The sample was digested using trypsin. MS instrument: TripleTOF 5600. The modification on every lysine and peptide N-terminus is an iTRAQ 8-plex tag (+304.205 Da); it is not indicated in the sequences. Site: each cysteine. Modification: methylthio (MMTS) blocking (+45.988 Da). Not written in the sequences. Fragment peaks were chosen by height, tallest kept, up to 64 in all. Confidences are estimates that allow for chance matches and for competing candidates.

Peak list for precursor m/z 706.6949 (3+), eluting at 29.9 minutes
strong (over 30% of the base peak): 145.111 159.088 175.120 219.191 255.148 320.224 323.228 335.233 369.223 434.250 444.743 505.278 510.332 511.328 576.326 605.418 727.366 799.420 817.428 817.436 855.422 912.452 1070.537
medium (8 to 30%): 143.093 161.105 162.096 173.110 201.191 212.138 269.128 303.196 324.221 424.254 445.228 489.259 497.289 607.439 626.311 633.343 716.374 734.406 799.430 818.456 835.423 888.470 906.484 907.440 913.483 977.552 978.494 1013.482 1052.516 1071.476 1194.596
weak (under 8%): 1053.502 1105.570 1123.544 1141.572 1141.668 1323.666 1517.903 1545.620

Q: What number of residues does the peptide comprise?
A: It has 20 residues.

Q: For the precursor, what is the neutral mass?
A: 2117.063 Da [(m/z − 1.00728) × 3].

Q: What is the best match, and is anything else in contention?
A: EAAGTTAAAGTGGATEQPPR
Match confidence: 0.99

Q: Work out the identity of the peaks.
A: y1 (175.120); y3 (369.223); y4 (497.289); y6 (727.366); y8 (855.422); y9 (912.452); y10 (1013.482); y11 (1070.537); y12 (1141.572); b1 (434.250); b3 (576.326); b4 (633.343); b5 (734.406); b7 (906.484); b10 (1105.570); y2-NH3 (255.148); y11-H2O (1052.516); y11-NH3 (1053.502); y12-H2O (1123.544); y13-H2O (1194.596); b5-H2O (716.374); b6-H2O (817.436); b7-H2O (888.470)

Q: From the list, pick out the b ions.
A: b1, b3, b4, b5, b7 and b10.

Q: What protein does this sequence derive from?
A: U4/U6.U5 tri-snRNP-associated protein 1 (SART1, O43290), residues 12 to 31.

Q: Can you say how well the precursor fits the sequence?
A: Computed m/z 706.6958, giving -1.3 ppm error.

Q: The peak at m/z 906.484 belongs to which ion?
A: What appears at m/z 906.484 is b7, namely the first 7 residues (EAAGTTA), charge 1+.